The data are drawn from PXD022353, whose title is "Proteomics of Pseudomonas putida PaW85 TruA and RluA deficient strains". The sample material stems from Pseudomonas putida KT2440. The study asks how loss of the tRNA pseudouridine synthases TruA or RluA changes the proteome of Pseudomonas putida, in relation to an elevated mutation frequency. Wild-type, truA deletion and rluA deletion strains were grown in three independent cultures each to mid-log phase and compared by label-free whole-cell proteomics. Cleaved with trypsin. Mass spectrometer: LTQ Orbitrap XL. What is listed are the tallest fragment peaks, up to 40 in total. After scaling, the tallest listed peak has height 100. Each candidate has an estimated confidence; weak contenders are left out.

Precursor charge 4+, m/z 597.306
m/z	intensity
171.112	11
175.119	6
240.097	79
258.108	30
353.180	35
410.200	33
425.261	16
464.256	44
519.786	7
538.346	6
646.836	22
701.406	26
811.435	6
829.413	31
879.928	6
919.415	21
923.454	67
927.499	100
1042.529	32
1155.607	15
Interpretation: EQLGISTTTYHLDPEYLHIR, 99%
Calculated monoisotopic mass: 2385.1965 Da
Backbone bonds with an ion: 12 of 19
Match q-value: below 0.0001
Source protein: TIGR04255 family protein (PP_0018, Q88RW1)
Residues: 161-180
Species: Pseudomonas putida
Precursor neutral mass: 2385.195 Da
Order not fixed by the main ion series: E1-Q2, L3-I5, T8-Y10, P14-E15, H18-I19
Explained peaks:
y(7): 927.50
b(2)-H2O: 240.10
y(15)^2+: 923.45
y(7)^2+: 464.26
b(3)-H2O: 353.18
b(4)-H2O: 410.20
y(8): 1042.53
y(13)^2+: 829.41
b(2): 258.11
y(5): 701.41
y(10)^2+: 646.84
y(3): 425.26
y(9): 1155.61
internal-LG: 171.11
y(4): 538.35
y(1): 175.12
y(14)^2+: 879.93